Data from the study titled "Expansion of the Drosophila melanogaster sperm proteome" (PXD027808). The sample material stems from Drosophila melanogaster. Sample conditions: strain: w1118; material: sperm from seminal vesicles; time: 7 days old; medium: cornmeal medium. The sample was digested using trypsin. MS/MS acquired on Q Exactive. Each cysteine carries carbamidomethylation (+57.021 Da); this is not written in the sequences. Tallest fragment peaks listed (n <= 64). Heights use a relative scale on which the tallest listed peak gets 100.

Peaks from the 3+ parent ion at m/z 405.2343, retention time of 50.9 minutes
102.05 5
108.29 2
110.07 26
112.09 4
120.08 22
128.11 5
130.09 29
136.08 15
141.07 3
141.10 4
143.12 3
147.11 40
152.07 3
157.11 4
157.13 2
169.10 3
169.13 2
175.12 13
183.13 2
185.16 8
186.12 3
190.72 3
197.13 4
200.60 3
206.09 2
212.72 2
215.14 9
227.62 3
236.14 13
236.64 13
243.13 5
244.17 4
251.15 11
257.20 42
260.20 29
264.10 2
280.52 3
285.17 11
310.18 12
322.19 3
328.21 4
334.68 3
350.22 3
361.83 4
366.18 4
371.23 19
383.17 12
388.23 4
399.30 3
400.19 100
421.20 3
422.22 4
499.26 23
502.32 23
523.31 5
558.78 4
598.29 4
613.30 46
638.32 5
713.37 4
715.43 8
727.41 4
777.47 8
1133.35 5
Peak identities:
147.11 y1
260.20 y2
502.32 y4
715.43 y6
285.17 b2
400.19 b3
200.60 b3 2+
499.26 b4
613.30 b5
130.09 y1-NH3
371.23 y3-H2O
383.17 b3-NH3
215.14 int. LE-CO
243.13 int. LE
102.05 imm. E
112.09 imm. R-NH3
Possible sequences:
#1 RQDVNVLELK - almost certain, 99%
Chemical formula: C52H92N16O17 | Calculated monoisotopic mass: 1212.6826 Da | Error: -1.3 ppm | Intensity explained: 54% | Bond coverage: 7 of 9 | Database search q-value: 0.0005 | From protein: GH11924p (Dmel\CG13326, Q7JYM7) | Position in protein: 64-73 | Taxon: Drosophila melanogaster | Measured neutral mass: 1212.681 Da | Order not shown by the fragments: R1-Q2, L7-E8